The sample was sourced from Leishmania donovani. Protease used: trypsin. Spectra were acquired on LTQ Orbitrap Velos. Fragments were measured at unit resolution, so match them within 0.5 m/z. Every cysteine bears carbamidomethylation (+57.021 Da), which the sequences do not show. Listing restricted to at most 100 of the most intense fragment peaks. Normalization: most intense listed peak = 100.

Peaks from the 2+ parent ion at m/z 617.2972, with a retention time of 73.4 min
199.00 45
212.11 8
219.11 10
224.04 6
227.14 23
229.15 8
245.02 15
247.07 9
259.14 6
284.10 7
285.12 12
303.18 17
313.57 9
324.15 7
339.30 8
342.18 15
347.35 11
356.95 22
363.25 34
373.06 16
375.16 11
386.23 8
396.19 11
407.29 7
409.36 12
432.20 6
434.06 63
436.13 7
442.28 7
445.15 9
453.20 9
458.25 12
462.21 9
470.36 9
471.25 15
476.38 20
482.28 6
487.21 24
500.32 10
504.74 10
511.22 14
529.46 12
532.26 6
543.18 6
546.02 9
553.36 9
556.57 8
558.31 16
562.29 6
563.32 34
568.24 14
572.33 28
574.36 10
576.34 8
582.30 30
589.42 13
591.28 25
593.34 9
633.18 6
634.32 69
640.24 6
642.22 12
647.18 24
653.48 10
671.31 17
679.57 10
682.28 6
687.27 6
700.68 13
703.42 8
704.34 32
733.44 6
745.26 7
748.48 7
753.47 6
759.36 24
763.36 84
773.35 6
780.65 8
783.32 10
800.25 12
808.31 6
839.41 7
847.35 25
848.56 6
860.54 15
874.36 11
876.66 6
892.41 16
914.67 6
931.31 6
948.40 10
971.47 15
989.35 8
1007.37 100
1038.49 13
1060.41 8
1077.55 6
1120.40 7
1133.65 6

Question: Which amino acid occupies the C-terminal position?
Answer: Arginine, written R.

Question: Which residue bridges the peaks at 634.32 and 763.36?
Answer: A difference of 129.04 is observed; it matches glutamate (E), residue mass 129.04.

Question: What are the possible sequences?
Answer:
* LLDEEAEMQR (99%)

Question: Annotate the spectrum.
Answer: b2 227.14, y2-H2O 285.12, y2 303.18, b3-H2O 324.15, b3 342.18, y3 434.06, b4-H2O 453.20, b4 471.25, y4 563.32, a5 572.33, b5-H2O 582.30, y5 634.32, b6 671.31, y6-H2O 745.26, y6 763.36, y7-H2O 874.36, y7 892.41, b8 931.31, y8-H2O 989.35, y8 1007.37

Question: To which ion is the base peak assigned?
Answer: m/z 1007.37 is y8: the last 8 residues (DEEAEMQR), charge 1+.